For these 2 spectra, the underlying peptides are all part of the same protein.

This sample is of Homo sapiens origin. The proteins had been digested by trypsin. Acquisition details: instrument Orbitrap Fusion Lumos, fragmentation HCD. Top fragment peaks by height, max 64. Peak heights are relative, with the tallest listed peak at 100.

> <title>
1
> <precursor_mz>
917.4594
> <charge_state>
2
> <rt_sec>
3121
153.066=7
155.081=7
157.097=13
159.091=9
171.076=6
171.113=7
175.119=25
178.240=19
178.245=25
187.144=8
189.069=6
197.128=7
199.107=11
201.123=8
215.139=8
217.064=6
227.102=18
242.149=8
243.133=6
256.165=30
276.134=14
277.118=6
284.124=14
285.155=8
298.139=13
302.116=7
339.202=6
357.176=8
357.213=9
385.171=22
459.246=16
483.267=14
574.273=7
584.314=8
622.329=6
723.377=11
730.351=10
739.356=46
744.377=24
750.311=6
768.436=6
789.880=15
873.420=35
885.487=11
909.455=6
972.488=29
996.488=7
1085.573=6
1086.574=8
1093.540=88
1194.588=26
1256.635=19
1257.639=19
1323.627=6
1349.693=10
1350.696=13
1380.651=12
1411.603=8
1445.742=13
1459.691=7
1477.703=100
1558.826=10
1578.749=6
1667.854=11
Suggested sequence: [Carbamyl]-LVTPGETPSWTGSGFVR
Match confidence: 0.85
Fragment annotation:
155.081 → int PG
157.097 → b1
159.091 → immonium W
171.113 → int TP-CO
175.119 → y1
199.107 → int TP
201.123 → int VT
256.165 → b2
284.124 → int PGE
339.202 → b3-H2O
357.213 → b3
385.171 → int TPGE
622.329 → y6
723.377 → y7
730.351 → y14-H2O++
739.356 → y14++
789.880 → y15++
909.455 → y8
996.488 → y9
1093.540 → y10
1194.588 → y11
1323.627 → y12
1380.651 → y13
1459.691 → y14-H2O
1477.703 → y14
1578.749 → y15

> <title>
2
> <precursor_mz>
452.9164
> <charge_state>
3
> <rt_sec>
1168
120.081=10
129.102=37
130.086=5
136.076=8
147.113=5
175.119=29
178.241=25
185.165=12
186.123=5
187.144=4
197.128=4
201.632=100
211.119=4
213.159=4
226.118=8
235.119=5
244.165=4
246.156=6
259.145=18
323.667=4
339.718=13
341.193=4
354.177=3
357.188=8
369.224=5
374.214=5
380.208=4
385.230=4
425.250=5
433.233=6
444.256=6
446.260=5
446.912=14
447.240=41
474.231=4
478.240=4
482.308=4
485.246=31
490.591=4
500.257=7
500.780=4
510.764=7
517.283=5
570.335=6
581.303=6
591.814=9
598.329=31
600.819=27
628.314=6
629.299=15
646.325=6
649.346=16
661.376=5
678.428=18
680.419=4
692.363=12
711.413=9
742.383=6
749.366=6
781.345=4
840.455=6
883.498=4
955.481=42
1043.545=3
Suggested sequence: RAEQLLQ[Deamidated]DARR
Match confidence: 0.99
Fragment annotation:
175.119 → y1
201.632 → y3++
211.119 → b2-NH3
259.145 → y4++
323.667 → y5++
357.188 → b3
380.208 → y6++
385.230 → y3-NH3
446.912 → p-H2O+++
447.240 → p-NH3+++
478.240 → b8++
485.246 → b4
500.257 → y4-NH3
500.780 → y8++
517.283 → y4
570.335 → a5
581.303 → b5-NH3
591.814 → b10++
598.329 → b5
600.819 → y10++
628.314 → y5-H2O
629.299 → y5-NH3
646.325 → y5
711.413 → b6
742.383 → y6-NH3
840.455 → b7
955.481 → b8

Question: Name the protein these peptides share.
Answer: Laminin subunit beta-2 (LAMB2, P55268).